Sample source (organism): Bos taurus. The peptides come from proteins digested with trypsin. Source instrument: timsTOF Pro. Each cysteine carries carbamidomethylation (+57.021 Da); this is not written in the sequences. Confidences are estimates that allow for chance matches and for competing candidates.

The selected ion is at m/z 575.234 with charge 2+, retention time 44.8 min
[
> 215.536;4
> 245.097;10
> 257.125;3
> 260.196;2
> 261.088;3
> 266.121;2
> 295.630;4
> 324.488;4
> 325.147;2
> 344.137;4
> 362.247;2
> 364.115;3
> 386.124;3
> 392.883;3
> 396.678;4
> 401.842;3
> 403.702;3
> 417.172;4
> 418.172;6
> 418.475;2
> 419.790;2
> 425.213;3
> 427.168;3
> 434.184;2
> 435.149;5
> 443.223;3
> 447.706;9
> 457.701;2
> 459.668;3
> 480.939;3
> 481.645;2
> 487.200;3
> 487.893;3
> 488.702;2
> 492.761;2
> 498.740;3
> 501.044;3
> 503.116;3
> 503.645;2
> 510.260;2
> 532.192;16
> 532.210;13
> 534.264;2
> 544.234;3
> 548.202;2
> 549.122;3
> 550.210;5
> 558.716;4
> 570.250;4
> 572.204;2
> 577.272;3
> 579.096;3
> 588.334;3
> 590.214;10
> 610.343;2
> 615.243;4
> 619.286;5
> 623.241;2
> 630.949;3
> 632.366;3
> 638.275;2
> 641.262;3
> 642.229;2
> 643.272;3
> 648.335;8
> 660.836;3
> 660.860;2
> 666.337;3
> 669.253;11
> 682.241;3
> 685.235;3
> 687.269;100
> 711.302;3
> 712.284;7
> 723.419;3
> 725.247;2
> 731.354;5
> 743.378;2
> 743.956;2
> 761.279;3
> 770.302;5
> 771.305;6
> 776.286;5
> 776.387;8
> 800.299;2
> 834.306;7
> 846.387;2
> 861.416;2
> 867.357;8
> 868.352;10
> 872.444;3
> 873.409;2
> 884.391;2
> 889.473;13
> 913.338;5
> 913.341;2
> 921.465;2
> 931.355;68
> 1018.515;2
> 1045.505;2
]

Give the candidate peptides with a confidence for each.
AFPM[+15.9949]PGFDDH
Estimated confidence: 0.99

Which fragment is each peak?
y6 2+ = 344.137 | y3 = 386.124 | PGFD internal = 417.172 | GFDD internal = 435.149 | y5-H2O = 572.204 | y5 = 590.214 | y6-H2O = 669.253 | y6 = 687.269 | y7-CH4SO = 770.302 | y7 = 834.306 | y8-CH4SO = 867.357 | y8-H2O = 913.341 | y8 = 931.355
Further peaks fit a co-eluting peptide: MELQEMQLK/2 at m/z 575.28, with y2 = 260.196 | b2 = 261.088 | y5 = 648.335 | y6 = 776.387 | y7 = 889.473 | y8 = 1018.515